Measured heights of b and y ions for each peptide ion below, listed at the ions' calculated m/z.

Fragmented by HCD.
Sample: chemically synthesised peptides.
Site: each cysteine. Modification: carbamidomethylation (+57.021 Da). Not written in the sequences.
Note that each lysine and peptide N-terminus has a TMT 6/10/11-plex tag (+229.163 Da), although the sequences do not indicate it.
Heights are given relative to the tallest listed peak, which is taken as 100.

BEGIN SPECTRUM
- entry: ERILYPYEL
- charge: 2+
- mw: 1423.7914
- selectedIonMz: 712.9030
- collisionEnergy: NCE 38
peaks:
• 132.102, 11 y1
• 359.213, 6 b1
• 371.245, 25 b4^2+
• 424.208, 5 y3
• 452.776, 56 b5^2+
• 501.303, 100 b6^2+
• 515.314, 11 b2
• 521.261, 16 y4
• 582.834, 42 b7^2+
• 628.398, 5 b3
• 647.356, 41 b8^2+
• 684.324, 4 y5
• 741.482, 14 b4
• 904.545, 27 b5
• 1001.598, 1 b6
• 1066.593, 2 y8
• 1164.661, 6 b7
• 1293.704, 2 b8
END SPECTRUM

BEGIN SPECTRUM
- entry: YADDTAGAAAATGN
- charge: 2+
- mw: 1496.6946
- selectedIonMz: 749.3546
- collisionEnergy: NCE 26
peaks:
• 133.061, 40 y1
• 190.082, 32 y2
• 291.130, 100 y3
• 362.167, 48 y4
• 433.204, 32 y5
• 464.271, 8 b2
• 504.241, 20 y6
• 579.298, 8 b3
• 632.300, 16 y8
• 694.325, 12 b4
• 795.372, 8 b5
• 866.409, 32 b6
• 923.431, 32 b7
• 994.468, 64 b8
• 1065.505, 88 b9
• 1136.542, 84 b10
• 1207.579, 64 b11
END SPECTRUM

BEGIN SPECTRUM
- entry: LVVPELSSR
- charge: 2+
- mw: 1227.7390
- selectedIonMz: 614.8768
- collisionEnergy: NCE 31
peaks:
• 175.119, 29 y1
• 262.151, 5 y2
• 343.254, 76 b1
• 349.183, 3 y3
• 442.323, 60 b2
• 462.267, 71 y4
• 541.391, 100 b3
• 688.362, 67 y6
• 767.486, 77 b5
• 787.431, 46 y7
• 880.570, 22 b6
• 886.499, 82 y8
• 967.603, 15 b7
END SPECTRUM

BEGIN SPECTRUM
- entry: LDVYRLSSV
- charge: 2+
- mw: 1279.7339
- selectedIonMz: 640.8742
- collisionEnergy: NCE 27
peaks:
• 118.086, 2 y1
• 205.118, 23 y2
• 292.150, 9 y3
• 343.254, 65 b1
• 405.234, 4 y4
• 438.761, 40 b5^2+
• 458.281, 100 b2
• 495.303, 14 b6^2+
• 538.819, 21 b7^2+
• 557.350, 21 b3
• 561.336, 4 y5
• 582.335, 34 b8^2+
• 720.413, 6 b4
• 823.467, 38 y7
END SPECTRUM

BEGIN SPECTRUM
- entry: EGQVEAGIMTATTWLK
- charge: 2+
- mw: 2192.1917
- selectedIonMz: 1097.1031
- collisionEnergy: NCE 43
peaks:
• 359.213, 46 b1
• 376.276, 86 y1
• 416.234, 34 b2
• 489.360, 44 y2
• 544.293, 100 b3
• 643.361, 41 b4
• 675.439, 27 y3
• 772.404, 65 b5
• 776.487, 13 y4
• 843.441, 32 b6
• 877.534, 10 y5
• 900.462, 71 b7
• 948.572, 7 y6
• 1013.547, 34 b8
• 1049.619, 5 y7
• 1144.587, 10 b9
• 1180.660, 6 y8
• 1245.635, 5 b10
END SPECTRUM